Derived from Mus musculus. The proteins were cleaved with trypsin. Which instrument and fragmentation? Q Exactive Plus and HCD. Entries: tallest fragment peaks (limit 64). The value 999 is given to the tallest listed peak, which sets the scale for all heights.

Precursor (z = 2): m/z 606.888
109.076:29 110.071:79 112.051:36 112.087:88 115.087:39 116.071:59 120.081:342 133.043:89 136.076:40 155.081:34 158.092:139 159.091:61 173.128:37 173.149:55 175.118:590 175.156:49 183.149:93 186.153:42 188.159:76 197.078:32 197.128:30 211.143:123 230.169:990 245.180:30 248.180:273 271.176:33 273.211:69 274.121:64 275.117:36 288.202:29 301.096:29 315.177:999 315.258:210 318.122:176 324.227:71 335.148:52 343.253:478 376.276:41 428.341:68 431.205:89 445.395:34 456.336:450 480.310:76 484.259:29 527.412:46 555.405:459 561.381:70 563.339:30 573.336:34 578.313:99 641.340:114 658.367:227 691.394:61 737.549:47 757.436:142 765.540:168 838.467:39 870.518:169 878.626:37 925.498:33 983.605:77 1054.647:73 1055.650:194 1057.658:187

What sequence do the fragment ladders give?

Since the precursor at m/z 606.888 has charge 2+, its neutral mass is 1211.761 Da.

Beginning at water plus a proton (19.018), read the y ions from the C-terminus:
y1 175.118: +156.100 = R
y2 335.148: +160.030 = C(+57.02)
y 658.367: +323.219 = a gap, not read here
y 757.436: +99.069 = V
y 870.518: +113.082 = L/I
Step from the last y ion to MH+: 342.25 = L/I with the terminal +229.16

With a proton (1.007) as the starting point, the b ladder from the N-terminus reads:
b1 343.253: +342.246 = L/I with the terminal +229.16
b2 456.336: +113.083 = L/I
b3 555.405: +99.069 = V
b5 765.540: +210.135 = a mass that would fit L/I + P
b6 878.626: +113.086 = L/I
(MH+ - H2O) less the final b ion: 316.13 = a mass that would fit C(+57.02) + R

Result: [TMT6plex]-LLV<210.135>LC[Carbamidomethyl]R, incomplete where a mass is shown. Leu and Ile weigh the same, so both are written L.

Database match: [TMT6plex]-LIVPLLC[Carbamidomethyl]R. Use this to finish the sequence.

210.135 Da is PL, whose residues add up to 210.137.
The whole peptide comes to 1211.763 Da, against 1211.761 measured.

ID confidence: 99%
Interpreted peaks: 230.169 [tag ion], 175.118 [y1], 343.253 [b1], 555.405 [b3], 456.336 [b2], 658.367 [y5], 315.258 [a1], 318.122 [y2-NH3], 870.518 [y7], 765.540 [b5], 757.436 [y6], 158.092 [y1-NH3], 211.143 [PL internal], 641.340 [y5-NH3], 183.149 [PL-CO internal], 133.043 [C(cam) immonium], 431.205 [y3-NH3], 112.087 [R-NH3 immonium], 324.227 [PLL internal], 428.341 [a2], 274.121 [LC[Carbamidomethyl] internal], 335.148 [y2], 737.549 [a5], 527.412 [a3], 878.626 [b6], 197.128 [VP internal], 484.259 [PLLC[Carbamidomethyl] internal]